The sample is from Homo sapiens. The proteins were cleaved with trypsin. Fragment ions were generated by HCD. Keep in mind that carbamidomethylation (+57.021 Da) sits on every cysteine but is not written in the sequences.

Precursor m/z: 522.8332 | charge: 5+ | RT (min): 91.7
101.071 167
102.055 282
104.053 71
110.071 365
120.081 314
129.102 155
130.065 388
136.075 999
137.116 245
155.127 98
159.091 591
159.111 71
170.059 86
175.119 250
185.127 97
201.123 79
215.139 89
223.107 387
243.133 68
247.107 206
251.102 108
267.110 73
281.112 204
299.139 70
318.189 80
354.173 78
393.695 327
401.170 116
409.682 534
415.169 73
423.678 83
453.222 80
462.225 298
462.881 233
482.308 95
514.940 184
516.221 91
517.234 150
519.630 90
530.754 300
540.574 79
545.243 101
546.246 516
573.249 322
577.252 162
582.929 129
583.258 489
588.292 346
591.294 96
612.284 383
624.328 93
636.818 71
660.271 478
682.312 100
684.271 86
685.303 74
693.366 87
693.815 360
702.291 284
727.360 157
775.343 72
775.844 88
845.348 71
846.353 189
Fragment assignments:
175.119  y1
393.695  y6^2+
462.225  y7^2+
530.754  y8^2+
354.173  y8^3+
612.284  y9^2+
693.815  y10^2+
462.881  y10^3+
775.343  y11^2+
517.234  y11^3+
546.246  y12^3+
545.243  b4
660.271  b5
846.353  b6
423.678  b6^2+
453.222  y7-H2O^2+
685.303  y10-NH3^2+
415.169  b6-NH3^2+
247.107  a2
223.107  SY-CO internal
251.102  SY internal
101.071  Imm-Q
110.071  Imm-H
136.075  Imm-Y
159.091  Imm-W
775.844  y11^2+ isotope
Candidate sequences:
#1 (pyro)-QYNRDWQSYYYHHPQDRDR (confident, 99%)
Modifications: cyclisation to pyroglutamate on the N-terminus | Theoretical neutral mass: 2609.1221 Da | Share of listed intensity explained: 53% | Source protein: Heterogeneous nuclear ribonucleoprotein U-like protein 2 (HNRNPUL2, Q1KMD3) | Protein's organism: Homo sapiens | Measured neutral mass: 2609.130 Da